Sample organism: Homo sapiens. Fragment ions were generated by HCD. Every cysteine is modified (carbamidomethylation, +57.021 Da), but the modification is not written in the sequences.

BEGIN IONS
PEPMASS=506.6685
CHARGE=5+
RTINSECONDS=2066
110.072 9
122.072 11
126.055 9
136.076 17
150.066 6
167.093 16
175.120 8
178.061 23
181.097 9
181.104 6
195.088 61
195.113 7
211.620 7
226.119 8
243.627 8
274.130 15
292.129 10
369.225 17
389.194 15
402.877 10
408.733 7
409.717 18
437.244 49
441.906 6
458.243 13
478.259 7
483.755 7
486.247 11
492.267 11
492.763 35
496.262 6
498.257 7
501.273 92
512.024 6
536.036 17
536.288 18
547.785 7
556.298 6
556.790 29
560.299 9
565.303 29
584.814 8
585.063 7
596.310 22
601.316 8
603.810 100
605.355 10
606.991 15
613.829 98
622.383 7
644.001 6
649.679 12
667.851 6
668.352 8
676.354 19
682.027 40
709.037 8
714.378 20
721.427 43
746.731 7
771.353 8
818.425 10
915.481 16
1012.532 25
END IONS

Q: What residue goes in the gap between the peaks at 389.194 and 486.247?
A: Delta = 97.053; match: proline (P) (residue mass 97.053).

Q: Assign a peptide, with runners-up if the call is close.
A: GHPPPPQGRPQGPPQQGGHPRPPR
Conf.: very strong, 99%

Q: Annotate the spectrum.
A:
- 110.072: H immonium
- 167.093: a2
- 175.120: y1
- 195.088: b2
- 195.113: internal PP
- 226.119: internal PQ
- 243.627: b5++
- 274.130: b3-H2O
- 369.225: y3
- 389.194: b4
- 402.877: b12+++
- 408.733: y7++
- 437.244: y8++
- 441.906: y12+++
- 486.247: b5
- 492.763: y9-NH3++
- 501.273: y9++
- 556.790: y10-NH3++
- 565.303: y10++
- 603.810: b12++
- 605.355: y5-NH3
- 606.991: y17+++
- 613.829: y11++
- 622.383: y5
- 649.679: y18+++
- 682.027: y19+++
- 714.378: y20+++
- 746.731: y21+++

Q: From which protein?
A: Salivary acidic proline-rich phosphoprotein 1/2 (PRH1, P02810), residues 99 to 122.

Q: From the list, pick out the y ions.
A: y1, y3, y5, y7, y8, y9, y10, y11, y12, y17, y18, y19, y20 and y21.

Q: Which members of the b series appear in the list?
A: b2, b4, b5 and b12.

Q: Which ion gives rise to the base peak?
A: What appears at m/z 603.810 is b12++, namely the first 12 residues (GHPPPPQGRPQG), charge 2+.